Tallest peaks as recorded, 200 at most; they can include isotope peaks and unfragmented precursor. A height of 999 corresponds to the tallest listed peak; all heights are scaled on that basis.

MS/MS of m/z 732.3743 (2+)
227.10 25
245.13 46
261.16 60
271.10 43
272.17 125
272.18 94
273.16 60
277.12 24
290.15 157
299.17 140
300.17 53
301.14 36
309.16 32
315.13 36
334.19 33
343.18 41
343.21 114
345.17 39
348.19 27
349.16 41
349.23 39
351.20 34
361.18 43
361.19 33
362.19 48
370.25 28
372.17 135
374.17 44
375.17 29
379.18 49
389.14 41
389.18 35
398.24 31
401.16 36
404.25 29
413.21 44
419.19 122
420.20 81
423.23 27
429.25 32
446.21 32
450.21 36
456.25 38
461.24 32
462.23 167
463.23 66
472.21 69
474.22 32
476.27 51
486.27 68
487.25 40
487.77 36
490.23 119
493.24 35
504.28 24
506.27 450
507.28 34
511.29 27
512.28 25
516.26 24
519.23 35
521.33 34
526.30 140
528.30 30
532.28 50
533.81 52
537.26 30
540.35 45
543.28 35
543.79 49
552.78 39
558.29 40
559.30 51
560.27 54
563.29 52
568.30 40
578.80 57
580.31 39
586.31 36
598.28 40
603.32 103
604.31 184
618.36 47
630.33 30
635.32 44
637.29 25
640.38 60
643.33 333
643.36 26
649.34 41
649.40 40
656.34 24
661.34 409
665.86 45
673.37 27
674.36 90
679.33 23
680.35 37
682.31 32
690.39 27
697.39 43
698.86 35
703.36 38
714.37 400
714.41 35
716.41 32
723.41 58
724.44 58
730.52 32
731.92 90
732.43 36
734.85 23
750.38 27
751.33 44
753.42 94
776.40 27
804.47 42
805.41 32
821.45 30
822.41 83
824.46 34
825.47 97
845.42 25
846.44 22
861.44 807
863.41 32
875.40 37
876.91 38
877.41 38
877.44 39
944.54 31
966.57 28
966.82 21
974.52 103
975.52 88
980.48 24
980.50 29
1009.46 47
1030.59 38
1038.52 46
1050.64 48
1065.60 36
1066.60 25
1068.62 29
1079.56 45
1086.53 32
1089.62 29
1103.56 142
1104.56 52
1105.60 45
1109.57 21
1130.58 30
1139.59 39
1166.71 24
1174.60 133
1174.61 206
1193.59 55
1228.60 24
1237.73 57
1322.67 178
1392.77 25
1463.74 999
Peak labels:
y2: 272.18
y3: 343.21
y4: 506.27
y5: 643.33
y6: 714.37
y7: 861.44
y8: 974.52
y8^2: 487.77
y9: 1103.56
y10: 1174.60
y11^2: 661.34
b3: 290.15
b4: 361.18
b5: 490.23
b6: 603.32
b7: 750.38
y9-NH3: 1086.53
y9-H2O^2: 543.28
y10-H2O^2: 578.80
b4-H2O: 343.18
b5-H2O: 472.21
a5: 462.23
precursor: 1463.74
int(AHY): 372.17
int(FAHY): 519.23
a5 iso1: 463.23
y8 iso1: 975.52
y9 iso1: 1104.56
Sequences that fit:
1) AAFAELFAHYAPR: 0.99
Precursor mass error: -1.2 ppm
Intensity explained: 46%
Bond coverage: 10 of 12
Species: Caulobacter vibrioides
Order not shown by the fragments: P12-R13

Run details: Taxon: Caulobacter vibrioides NA1000. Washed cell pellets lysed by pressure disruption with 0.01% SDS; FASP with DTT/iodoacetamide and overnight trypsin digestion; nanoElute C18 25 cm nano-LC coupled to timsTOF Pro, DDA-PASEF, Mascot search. Recorded for this sample: strain: NA1000; material: whole cells. enzyme=trypsin. Instrument for these spectra: timsTOF Pro.